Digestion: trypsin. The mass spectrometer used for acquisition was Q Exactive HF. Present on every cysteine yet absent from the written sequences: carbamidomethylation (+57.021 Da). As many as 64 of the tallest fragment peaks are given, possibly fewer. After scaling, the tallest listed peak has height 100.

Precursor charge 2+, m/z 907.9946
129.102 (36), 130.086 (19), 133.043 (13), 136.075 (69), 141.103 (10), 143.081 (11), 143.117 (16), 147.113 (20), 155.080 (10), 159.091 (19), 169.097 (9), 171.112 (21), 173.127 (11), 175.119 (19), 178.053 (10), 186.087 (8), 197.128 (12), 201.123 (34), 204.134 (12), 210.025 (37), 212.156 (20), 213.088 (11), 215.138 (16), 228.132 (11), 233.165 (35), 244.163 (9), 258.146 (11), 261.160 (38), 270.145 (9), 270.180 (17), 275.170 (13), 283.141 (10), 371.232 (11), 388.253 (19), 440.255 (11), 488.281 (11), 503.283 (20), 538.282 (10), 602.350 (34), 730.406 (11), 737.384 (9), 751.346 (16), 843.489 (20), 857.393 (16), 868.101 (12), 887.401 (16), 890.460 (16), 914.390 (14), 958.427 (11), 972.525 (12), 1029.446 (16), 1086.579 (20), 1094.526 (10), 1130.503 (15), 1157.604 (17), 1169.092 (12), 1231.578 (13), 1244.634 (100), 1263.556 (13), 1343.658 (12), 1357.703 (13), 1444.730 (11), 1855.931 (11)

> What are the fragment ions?
147.113 = y1+ +K; 275.170 = y3+ +GA; 388.253 = y4+ +I; 503.283 = y5+ +D; 602.350 = y6+ +V; 730.406 = y7+ +Q; 843.489 = y8+ +I; 972.525 = y9+ +E; 1086.579 = y10+ +N; 1157.604 = y11+ +A; 1244.634 = y12+ +S; 171.112 = b2+ +GI; 270.180 = b3+ +V; 371.232 = b4+ +T; 129.102 = y1-H2O+; 130.086 = y1-NH3+; 201.123 = y2-NH3+; 258.146 = y3-NH3+; 440.255 = b5-H2O+; 143.117 = a2+

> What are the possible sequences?
#1 GIVTSISANEIQVDIGAK, confident

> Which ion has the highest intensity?
Peak m/z 1244.634 -> y12+: the last 12 residues (SANEIQVDIGAK), charge 1+.

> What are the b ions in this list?
b2, b3 and b4.

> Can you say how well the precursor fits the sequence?
Compared with the calculated m/z (907.9965), the error amounts to -2.1 ppm.

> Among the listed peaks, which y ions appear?
y1, y3, y4, y5, y6, y7, y8, y9, y10, y11 and y12.